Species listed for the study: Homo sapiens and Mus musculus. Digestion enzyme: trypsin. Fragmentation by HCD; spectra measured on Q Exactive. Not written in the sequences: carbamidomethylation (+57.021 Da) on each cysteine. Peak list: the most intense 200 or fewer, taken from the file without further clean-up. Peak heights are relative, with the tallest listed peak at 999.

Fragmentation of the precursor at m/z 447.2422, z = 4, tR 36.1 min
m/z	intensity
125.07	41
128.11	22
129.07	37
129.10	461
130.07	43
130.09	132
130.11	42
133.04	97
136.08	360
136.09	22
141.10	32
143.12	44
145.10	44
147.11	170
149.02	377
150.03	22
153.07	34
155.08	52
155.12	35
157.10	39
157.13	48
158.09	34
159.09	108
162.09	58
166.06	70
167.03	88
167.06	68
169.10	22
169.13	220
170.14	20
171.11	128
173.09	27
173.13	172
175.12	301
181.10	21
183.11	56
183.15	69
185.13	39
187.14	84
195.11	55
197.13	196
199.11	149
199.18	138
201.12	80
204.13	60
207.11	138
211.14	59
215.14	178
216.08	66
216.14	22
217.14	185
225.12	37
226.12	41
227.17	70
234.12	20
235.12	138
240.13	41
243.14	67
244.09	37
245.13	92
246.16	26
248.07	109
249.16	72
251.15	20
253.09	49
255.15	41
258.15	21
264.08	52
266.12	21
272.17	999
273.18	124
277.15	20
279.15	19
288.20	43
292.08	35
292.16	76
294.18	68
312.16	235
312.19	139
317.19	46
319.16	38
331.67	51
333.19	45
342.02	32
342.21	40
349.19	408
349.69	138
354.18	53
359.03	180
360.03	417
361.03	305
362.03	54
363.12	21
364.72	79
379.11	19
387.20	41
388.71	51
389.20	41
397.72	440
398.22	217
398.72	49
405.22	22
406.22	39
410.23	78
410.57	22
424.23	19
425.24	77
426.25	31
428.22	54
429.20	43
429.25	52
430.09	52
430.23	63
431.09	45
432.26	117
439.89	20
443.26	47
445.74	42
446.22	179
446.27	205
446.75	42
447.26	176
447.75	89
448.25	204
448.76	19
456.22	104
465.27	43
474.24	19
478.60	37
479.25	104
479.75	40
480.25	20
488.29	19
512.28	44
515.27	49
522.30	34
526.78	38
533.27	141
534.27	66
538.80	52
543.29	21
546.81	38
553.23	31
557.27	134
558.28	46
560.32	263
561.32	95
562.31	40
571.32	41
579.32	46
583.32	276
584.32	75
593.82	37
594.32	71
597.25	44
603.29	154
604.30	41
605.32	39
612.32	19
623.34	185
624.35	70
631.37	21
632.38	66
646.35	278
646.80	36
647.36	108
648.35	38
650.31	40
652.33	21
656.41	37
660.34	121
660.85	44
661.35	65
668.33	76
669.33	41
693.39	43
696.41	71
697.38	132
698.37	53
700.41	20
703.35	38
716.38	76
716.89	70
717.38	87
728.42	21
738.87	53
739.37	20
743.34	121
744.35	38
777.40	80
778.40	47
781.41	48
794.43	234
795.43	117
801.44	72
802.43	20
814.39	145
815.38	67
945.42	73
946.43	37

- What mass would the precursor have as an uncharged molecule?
  Using (m/z − 1.00728) × 4, the mass is 1784.940 Da.

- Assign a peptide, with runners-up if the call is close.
  1) NKVTCLLYPHQVSAR, confident, 99%

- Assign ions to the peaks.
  [(133.04, "imm. C(cam)"), (136.08, "imm. Y"), (158.09, "y1-17"), (175.12, "y1"), (226.12, "b2-17"), (240.13, "internal VSA-18"), (246.16, "y2"), (258.15, "internal VSA"), (333.19, "y3"), (342.21, "b3"), (349.19, "y6^2"), (349.69, "y6^2 iso1"), (388.71, "y7-18^2"), (389.20, "y7-17^2"), (397.72, "y7^2"), (398.22, "y7^2 iso1"), (398.72, "y7^2 iso2"), (425.24, "b4-18"), (426.25, "b4-18 iso1"), (432.26, "y4"), (443.26, "b4"), (479.25, "y8^2"), (479.75, "y8^2 iso1"), (480.25, "y8^2 iso2"), (515.27, "y13^3"), (526.78, "y9-18^2"), (543.29, "y5-17"), (560.32, "y5"), (561.32, "y5 iso1"), (583.32, "y10-18^2"), (603.29, "b5"), (604.30, "b5 iso1"), (697.38, "y6"), (716.38, "b6"), (777.40, "y7-17"), (778.40, "y7-17 iso1"), (794.43, "y7"), (795.43, "y7 iso1")]

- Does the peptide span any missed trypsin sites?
  Number missed: 1, directly after K2.

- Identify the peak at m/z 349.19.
  The ion y6^2 gives the peak at m/z 349.19; it corresponds to the last 6 residues (HQVSAR), charge 2+.